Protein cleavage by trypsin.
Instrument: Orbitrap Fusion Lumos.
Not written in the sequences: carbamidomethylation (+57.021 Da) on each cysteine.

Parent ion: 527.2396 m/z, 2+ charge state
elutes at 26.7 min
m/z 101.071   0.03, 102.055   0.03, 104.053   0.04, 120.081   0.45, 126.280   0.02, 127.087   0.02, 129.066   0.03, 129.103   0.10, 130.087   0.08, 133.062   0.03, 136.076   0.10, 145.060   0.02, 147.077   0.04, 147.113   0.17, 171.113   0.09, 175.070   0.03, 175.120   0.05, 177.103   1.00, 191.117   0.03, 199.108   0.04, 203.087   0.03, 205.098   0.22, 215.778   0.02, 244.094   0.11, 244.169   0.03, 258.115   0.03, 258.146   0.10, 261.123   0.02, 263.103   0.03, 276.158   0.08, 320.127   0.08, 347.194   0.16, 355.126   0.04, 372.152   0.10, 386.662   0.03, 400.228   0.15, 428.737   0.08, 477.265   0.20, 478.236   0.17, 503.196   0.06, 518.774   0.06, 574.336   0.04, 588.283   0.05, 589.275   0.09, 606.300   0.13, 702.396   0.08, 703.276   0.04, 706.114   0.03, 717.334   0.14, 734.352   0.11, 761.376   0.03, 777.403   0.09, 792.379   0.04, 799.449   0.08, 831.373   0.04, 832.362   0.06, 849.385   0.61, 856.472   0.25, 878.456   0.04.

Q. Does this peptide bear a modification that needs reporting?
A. None.

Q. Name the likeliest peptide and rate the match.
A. GFDQQMAEK - 0.99

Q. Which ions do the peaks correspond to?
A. 147.113 [y1+] | 276.158 [y2+] | 347.194 [y3+] | 478.236 [y4+] | 606.300 [y5+] | 734.352 [y6+] | 849.385 [y7+] | 205.098 [b2+] | 320.127 [b3+] | 129.103 [y1-H2O+] | 130.087 [y1-NH3+] | 258.146 [y2-H2O+] | 588.283 [y5-H2O+] | 589.275 [y5-NH3+] | 717.334 [y6-NH3+] | 831.373 [y7-H2O+] | 832.362 [y7-NH3+] | 177.103 [a2+] | 203.087 [MA internal] | 244.094 [DQ internal] | 263.103 [FD internal] | 372.152 [DQQ internal] | 503.196 [DQQM internal] | 101.071 [Imm-Q] | 102.055 [Imm-E] | 104.053 [Imm-M] | 120.081 [Imm-F]